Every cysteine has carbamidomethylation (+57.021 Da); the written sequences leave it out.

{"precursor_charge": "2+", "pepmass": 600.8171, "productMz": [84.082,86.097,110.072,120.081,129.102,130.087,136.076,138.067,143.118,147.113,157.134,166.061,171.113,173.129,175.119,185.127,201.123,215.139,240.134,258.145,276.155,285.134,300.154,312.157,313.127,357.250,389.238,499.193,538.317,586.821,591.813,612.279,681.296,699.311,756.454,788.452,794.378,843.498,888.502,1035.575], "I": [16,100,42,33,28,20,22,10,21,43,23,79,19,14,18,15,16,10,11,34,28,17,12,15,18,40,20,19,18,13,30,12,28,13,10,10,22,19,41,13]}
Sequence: [Formyl]-HFGEISIIEK
Estimated confidence: highly likely
PTMs: formylation on the N-terminus
Chemical formula: C55H85N13O17
Theoretical neutral mass: 1199.6186 Da
Backbone bonds with an ion: 8 of 9
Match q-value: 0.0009
Protein match: ANP1 protein (SMACR_03808, A0A8S9A0N7)
Fragment assignments: immonium K-NH3 84.082, immonium L/I 86.097, immonium H 110.072, immonium F 120.081, y1-H2O 129.102, y1-NH3 130.087, a1 138.067, y1 147.113, b1 166.061, IS-CO internal 173.129, IS internal 201.123, y2-H2O 258.145, y2 276.155, a2 285.134, GEI internal 300.154, b2 313.127, y3 389.238, b4 499.193, parent-H2O²⁺ 591.813, b5 612.279, b6-H2O 681.296, b6 699.311, b7-H2O 794.378, y8 888.502, y9 1035.575

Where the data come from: Sample organism: Sordaria macrospora. Enzyme used for proteolysis: trypsin. Which instrument? Q Exactive HF. These are deconvoluted peaks, so an ion of higher charge, the precursor included, can appear at its 1+ m/z.